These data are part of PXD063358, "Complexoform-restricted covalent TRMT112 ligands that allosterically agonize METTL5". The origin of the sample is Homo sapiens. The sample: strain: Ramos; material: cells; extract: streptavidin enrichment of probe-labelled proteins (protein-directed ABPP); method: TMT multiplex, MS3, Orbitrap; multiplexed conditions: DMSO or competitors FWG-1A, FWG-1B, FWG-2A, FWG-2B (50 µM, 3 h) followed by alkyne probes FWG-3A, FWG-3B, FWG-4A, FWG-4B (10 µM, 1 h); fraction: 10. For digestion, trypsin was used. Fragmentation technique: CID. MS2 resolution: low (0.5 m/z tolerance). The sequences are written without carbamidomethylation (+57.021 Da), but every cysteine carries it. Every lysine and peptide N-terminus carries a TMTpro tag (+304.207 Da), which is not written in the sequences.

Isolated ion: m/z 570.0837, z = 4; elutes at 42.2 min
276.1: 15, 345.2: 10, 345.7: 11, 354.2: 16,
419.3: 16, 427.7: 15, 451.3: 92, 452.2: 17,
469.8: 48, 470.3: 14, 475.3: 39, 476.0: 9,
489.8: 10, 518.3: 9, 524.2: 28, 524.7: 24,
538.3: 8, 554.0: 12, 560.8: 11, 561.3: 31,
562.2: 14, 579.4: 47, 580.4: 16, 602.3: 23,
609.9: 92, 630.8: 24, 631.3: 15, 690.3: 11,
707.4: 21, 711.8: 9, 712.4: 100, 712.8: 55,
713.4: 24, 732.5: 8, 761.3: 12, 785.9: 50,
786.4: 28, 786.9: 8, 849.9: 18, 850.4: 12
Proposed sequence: SKNPPAGYFQQK (prob. 99%)
Modifications: only the fixed ones
Calculated monoisotopic mass: 2276.3099 Da
Share of listed intensity explained: 55%
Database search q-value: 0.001
Organism: Homo sapiens
Precursor neutral mass: 2276.306 Da
Order taken from the database: S1-N3, P5-A6
Fragment ions:
451.3 y_1
579.4 y_2
707.4 y_3
354.2 y_3++
427.7 y_4++
538.3 y_6++
469.8 b_3++
518.3 b_4++
602.3 b_6++
630.8 b_7++
712.4 b_8++
785.9 b_9++
849.9 b_10++
561.3 y_2-H2O
690.3 y_3-NH3
452.2 y_1 isotope
562.2 y_2-H2O isotope
580.4 y_2 isotope